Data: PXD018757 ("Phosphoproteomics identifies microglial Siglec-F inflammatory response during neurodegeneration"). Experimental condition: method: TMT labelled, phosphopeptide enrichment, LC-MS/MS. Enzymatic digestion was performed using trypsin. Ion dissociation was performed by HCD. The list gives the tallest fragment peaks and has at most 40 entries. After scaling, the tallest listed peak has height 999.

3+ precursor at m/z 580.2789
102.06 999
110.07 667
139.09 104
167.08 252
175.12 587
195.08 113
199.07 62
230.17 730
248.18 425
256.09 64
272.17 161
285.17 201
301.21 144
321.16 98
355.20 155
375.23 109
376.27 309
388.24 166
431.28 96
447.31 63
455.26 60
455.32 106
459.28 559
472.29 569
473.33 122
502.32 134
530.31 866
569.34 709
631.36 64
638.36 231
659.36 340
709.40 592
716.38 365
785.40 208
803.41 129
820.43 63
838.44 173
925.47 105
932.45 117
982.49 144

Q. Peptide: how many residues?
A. Its length is 15 residues.

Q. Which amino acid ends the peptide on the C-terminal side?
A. R = arginine.

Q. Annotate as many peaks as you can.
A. 175.12 = y1 +R; 375.23 = y3 +SL; 472.29 = y4 +P; 569.34 = y5 +P; 285.17 = y5++; 301.21 = b1 +[TMT6plex]-A; 388.24 = b2 +S; 459.28 = b3 +A; 530.31 = b4 +A; 659.36 = b5 +E; 716.38 = b6 +G; 803.41 = b7 +S; 932.45 = b8 +E; 455.26 = y4-NH3; 638.36 = y6-H3PO4; 709.40 = y7-H3PO4; 355.20 = y7-H3PO4++; 838.44 = y8-H3PO4; 925.47 = y9-H3PO4; 982.49 = y10-H3PO4; 785.40 = b7-H2O; 431.28 = a3; 502.32 = a4; 631.36 = a5; 102.06 = E immonium; 230.17 = whole tag

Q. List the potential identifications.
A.
#1 [TMT6plex]-ASAAEGSEAS[Phospho]PPSLR (confident, 99%)

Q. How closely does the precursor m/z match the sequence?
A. Referenced to the computed m/z of 580.2785, the error is +0.6 ppm.